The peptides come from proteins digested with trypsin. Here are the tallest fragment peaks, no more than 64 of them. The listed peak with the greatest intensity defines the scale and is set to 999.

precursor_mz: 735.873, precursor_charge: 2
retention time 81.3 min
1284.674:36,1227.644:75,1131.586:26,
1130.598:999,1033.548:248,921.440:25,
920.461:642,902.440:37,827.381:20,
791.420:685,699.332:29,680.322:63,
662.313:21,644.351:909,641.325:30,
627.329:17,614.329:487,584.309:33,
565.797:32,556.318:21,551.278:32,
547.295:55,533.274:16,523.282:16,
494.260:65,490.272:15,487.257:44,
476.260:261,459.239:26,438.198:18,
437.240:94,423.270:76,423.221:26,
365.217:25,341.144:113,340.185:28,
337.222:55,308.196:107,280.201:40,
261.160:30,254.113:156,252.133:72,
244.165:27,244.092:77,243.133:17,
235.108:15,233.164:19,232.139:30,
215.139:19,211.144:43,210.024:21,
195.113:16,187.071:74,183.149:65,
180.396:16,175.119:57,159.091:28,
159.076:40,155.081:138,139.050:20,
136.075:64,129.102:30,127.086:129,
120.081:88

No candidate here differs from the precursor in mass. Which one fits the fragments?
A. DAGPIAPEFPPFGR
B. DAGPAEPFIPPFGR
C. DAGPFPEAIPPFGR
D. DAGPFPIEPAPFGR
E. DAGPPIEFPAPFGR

Answer: E
How many b and y ions does each candidate match? 11 for A, 11 for B, 11 for C, 14 for D and 20 for E.

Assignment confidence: near certain, 99%
Fragment annotation:
120.081 → imm F
127.086 → int. GP-CO
155.081 → int. GP
159.076 → a2
175.119 → y1
183.149 → int. PI-CO
187.071 → b2
195.113 → int. PP
211.144 → int. PI
215.139 → int. IE-CO
232.139 → y2
243.133 → int. IE
244.092 → b3
252.133 → int. GPP
308.196 → int. PPI
340.185 → int. PIE
341.144 → b4
365.217 → int. GPPI
437.240 → int. PPIE
438.198 → b5
459.239 → y4-NH3
476.260 → y4
487.257 → int. PIEF
533.274 → b6-H2O
547.295 → y5
551.278 → b6
565.797 → y10(2+)
584.309 → int. PPIEF
614.329 → y11(2+)
627.329 → y6-NH3
644.351 → y6
662.313 → b7-H2O
680.322 → b7
791.420 → y7
827.381 → b8
902.440 → y8-H2O
920.461 → y8
1033.548 → y9
1130.598 → y10
1227.644 → y11
1284.674 → y12